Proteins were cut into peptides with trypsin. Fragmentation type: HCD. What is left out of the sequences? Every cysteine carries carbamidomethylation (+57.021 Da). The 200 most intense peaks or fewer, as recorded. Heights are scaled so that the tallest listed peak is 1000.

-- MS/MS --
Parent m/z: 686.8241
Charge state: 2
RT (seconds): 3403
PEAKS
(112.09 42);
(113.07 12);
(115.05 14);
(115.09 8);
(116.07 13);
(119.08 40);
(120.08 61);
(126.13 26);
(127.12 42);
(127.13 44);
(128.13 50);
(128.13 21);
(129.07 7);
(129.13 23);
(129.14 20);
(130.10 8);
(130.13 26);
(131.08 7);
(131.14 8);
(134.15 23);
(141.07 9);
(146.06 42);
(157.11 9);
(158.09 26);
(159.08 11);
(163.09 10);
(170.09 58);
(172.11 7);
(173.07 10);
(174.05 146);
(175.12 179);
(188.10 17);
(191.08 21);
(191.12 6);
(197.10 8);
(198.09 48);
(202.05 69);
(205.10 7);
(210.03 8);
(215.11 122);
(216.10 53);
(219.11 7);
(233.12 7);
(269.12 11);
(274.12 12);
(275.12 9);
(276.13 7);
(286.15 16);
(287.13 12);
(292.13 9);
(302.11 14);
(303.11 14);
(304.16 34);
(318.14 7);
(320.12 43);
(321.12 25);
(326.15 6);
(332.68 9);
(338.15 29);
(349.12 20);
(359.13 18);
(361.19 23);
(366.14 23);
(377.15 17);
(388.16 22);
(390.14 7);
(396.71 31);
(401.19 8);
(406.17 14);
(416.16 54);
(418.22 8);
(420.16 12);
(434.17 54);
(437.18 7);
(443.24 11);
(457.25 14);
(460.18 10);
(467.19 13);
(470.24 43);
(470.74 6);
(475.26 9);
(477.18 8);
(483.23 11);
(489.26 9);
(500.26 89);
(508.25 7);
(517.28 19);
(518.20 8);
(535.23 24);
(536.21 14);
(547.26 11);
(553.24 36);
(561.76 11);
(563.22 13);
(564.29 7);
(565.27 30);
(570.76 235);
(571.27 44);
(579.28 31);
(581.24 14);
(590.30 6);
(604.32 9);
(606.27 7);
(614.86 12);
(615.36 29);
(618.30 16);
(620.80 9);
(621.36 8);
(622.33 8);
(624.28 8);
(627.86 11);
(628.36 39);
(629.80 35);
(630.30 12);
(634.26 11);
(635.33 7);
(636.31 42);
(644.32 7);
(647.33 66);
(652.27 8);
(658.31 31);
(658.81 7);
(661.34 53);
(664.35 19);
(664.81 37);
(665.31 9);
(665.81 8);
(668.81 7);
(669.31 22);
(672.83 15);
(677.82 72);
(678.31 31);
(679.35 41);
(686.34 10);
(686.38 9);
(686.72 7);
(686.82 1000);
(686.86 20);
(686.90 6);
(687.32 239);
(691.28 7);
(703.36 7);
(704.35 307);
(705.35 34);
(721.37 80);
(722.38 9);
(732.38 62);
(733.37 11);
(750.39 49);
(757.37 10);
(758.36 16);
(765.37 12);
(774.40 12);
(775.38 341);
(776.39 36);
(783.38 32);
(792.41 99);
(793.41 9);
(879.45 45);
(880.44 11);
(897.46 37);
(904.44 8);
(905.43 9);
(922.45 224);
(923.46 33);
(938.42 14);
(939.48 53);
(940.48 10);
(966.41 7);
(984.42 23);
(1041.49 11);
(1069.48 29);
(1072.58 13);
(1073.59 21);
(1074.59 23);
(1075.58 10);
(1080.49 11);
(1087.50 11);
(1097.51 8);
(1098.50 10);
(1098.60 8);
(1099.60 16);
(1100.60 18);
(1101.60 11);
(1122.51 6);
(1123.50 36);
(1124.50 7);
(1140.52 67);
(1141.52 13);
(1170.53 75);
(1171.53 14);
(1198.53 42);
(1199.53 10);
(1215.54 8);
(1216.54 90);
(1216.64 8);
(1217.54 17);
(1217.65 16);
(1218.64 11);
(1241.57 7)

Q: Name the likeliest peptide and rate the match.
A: GGTW[+31.9898]FAGFGRER (0.90)

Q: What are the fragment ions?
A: 686.82 (p++), 775.38 (y7-NH3), 704.35 (y6-NH3), 687.32 (p++ M+1), 570.76 (y9-NH3++), 922.45 (y8-NH3), 175.12 (y1), 792.41 (y7), 500.26 (y4-NH3), 721.37 (y6), 1170.53 (a11), 677.82 (p-H2O++), 1140.52 (y9-NH3), 647.33 (y5-NH3), 120.08 (F immonium), 434.17 (b4), 416.16 (b4-H2O), 939.48 (y8), 216.10 (b3), 198.09 (b3-H2O), 571.27 (y9-NH3++ M+1), 470.24 (y8++), 320.12 (int(TW[+31.9898])), 112.09 (R-NH3 immonium), 1198.53 (b11), 776.39 (y7-NH3 M+1), 553.24 (a5), 629.80 (y10++), 705.35 (y6-NH3 M+1), 304.16 (y2), 923.46 (y8-NH3 M+1), 678.31 (p-H2O++ M+1), 396.71 (y7++), 658.31 (y11++), 579.28 (y9++), 338.15 (int(W[+31.9898]F-CO)), 1069.48 (b10), 158.09 (y1-NH3), 361.19 (y6++), 366.14 (int(W[+31.9898]F)), 664.35 (y5), 517.28 (y4), 359.13 (int(GTW[+31.9898]-H2O)), 188.10 (a3), 377.15 (int(GTW[+31.9898])), 286.15 (y2-H2O), 406.17 (a4), 302.11 (int(TW[+31.9898]-H2O)), 581.24 (b5), 115.05 (b2), 1171.53 (a11 M+1), 1141.52 (y9-NH3 M+1), 563.22 (b5-H2O), 467.19 (int(TW[+31.9898]F)), 774.40 (y7-H2O), 630.30 (y10++ M+1), 287.13 (y2-NH3), 159.08 (int(GT)), 443.24 (y3-NH3), 634.26 (b6-H2O), 1041.49 (a10), 940.48 (y8 M+1), 1199.53 (b11 M+1), 793.41 (y7 M+1), 292.13 (int(TW[+31.9898]-CO)), 157.11 (y1-H2O), 141.07 (int(GT-H2O)), 722.38 (y6 M+1), 620.80 (y10-H2O++), 418.22 (int(GFGR)), 624.28 (a6), 652.27 (b6), 276.13 (int(FAG)), 131.08 (int(GT-CO)), 205.10 (int(GF)), 658.81 (y11++ M+1), 703.36 (y6-H2O), 219.11 (int(FA)), 1241.57 (y10-NH3), 437.18 (int(W[+31.9898]FA)), 691.28 (b7-H2O), 129.07 (int(AG)), 191.12 (int(FA-CO)), 470.74 (y8++ M+1)